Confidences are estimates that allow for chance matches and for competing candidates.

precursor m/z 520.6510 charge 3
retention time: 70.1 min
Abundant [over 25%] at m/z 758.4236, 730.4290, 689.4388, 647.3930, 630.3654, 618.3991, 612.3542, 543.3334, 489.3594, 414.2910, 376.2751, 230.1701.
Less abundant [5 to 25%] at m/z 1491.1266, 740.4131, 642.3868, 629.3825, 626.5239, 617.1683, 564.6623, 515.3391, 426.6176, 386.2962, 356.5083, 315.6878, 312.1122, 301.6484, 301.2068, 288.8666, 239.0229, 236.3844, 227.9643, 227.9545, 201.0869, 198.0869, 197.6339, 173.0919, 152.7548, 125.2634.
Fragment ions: 376.2751 = y1, 489.3594 = y2, 618.3991 = y3, 689.4388 = y4, 301.2068 = b1, 414.2910 = b2, 543.3334 = b3, 630.3654 = b4, 758.4236 = b5, 612.3542 = b4-H2O, 740.4131 = b5-H2O, 386.2962 = a2, 515.3391 = a3, 730.4290 = a5, 173.0919 = int AE-CO, 201.0869 = int AE, 230.1701 = intact tag
Leading candidate: [+229.1629]-ALESQLAELK[+229.1629] (confidence 99%)
Modifications: a TMT 6/10/11-plex tag on the N-terminus and a TMT 6/10/11-plex tag on K10 | Molecular formula: C64[13C]8H124N14[15N]2O21 | Calculated mass: 1558.9336 Da | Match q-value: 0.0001 | Organism: Drosophila melanogaster | Measured neutral mass: 1558.931 Da | Order not shown by the fragments: none

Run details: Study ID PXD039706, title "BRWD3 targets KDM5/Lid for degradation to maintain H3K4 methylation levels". In terms of species, the sample is from Drosophila melanogaster. Sample conditions: material: embryos; time: 18-24 h after egg laying; extract: anti-HA immunoprecipitation; mixed conditions: BRWD3-HA IP and Oregon-R control IP, 3 replicates each. Proteins were subjected to digestion with trypsin. Tandem mass spectra were obtained on Orbitrap Fusion by means of HCD fragmentation.